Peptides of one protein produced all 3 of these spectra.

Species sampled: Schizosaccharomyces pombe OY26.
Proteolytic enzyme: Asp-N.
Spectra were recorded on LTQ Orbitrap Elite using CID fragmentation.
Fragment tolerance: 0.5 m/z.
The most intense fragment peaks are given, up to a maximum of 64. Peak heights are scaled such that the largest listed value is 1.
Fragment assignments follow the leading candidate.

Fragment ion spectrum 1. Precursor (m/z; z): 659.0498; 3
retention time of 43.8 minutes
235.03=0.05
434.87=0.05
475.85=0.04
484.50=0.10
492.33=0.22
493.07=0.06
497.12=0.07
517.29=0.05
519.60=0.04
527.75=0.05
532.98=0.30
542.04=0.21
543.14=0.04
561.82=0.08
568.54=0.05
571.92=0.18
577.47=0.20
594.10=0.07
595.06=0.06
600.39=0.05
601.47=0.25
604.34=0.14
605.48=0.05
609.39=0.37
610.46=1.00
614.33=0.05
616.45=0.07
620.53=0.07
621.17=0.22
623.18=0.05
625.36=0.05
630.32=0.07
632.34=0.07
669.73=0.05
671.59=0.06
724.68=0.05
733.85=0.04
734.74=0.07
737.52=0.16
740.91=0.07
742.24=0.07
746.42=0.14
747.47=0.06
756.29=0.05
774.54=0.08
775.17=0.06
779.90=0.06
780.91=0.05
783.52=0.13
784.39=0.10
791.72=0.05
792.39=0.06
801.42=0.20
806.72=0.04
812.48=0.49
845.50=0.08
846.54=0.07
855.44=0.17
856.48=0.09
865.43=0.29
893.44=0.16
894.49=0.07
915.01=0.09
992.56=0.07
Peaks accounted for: y8 893.44; y9 +V 992.56; b7 742.24; b8 +L 855.44; b9++ +K 492.33; b10++ +V 542.04; b15++ 783.52; b16++ +Y 865.43; b17++ +V 915.01; b17+++ 610.46; b10-H2O++ 532.98; b8 M+1 856.48; y8 M+1 894.49
ID: DAAREKALKVGAKKVYVE
Confidence in the match: 0.99

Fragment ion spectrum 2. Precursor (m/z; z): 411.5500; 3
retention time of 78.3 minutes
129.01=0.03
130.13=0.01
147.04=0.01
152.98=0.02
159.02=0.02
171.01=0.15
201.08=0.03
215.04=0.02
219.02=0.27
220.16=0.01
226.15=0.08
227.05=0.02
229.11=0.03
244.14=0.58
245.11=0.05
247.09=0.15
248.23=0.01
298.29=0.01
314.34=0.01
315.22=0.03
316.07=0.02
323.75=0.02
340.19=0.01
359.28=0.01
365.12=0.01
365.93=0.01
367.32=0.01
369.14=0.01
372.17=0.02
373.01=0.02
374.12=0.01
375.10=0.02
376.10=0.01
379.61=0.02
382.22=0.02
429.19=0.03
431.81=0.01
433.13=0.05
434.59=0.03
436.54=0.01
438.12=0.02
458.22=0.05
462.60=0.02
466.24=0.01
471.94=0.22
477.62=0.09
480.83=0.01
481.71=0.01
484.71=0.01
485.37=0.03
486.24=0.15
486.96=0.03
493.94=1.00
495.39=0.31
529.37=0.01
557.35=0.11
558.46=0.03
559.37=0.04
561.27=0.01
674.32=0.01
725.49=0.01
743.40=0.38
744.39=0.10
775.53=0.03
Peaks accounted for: y2 +PK 244.14; y4 +VD 458.22; y8++ 493.94; b2 +DM 247.09; b3 +W 433.13; b8++ 495.39; y1-H2O 129.01; y2-H2O 226.15; b2-H2O 229.11; b8-H2O++ 486.24; a2 219.02; Imm-W 159.02
ID: DMWKLTVDPK
Confidence in the match: 0.99

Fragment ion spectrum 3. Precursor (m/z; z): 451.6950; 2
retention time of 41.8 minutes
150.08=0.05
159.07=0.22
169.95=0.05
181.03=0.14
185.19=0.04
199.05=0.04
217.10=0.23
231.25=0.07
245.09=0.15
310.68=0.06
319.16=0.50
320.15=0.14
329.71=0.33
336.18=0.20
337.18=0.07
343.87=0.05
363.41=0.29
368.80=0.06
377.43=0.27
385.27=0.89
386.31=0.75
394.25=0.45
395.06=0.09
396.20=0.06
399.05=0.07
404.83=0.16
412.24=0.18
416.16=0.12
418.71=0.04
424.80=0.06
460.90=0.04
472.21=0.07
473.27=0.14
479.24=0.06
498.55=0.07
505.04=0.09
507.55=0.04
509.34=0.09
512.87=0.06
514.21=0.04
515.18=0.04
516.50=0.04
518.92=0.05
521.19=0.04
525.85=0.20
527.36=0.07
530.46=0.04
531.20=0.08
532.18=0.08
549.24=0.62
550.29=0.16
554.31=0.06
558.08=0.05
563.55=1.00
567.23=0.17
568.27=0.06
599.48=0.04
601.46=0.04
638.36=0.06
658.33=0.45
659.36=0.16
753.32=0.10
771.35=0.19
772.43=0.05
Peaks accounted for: y1 +M 150.08; y2 +W 336.18; y3 +H 473.27; y5 +GK 658.33; y5++ 329.71; y6++ +E 394.25; b2 +DE 245.09; b5 +GKH 567.23; b6 +W 753.32; b6++ 377.43; b4-H2O 412.24; b5-H2O 549.24; a2 217.10; Imm-W 159.07; b5-H2O M+1 550.29; b5 M+1 568.27; y5 M+1 659.36
ID: DEGKHWM
Confidence in the match: 0.99

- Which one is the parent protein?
  Argininosuccinate synthase (arg12, O94354).

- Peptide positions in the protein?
  DAAREKALKVGAKKVYVE (46-63), DMWKLTVDPK (206-215), DEGKHWM (404-410).

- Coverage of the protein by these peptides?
  Out of 410 residues, 35; that is 9%.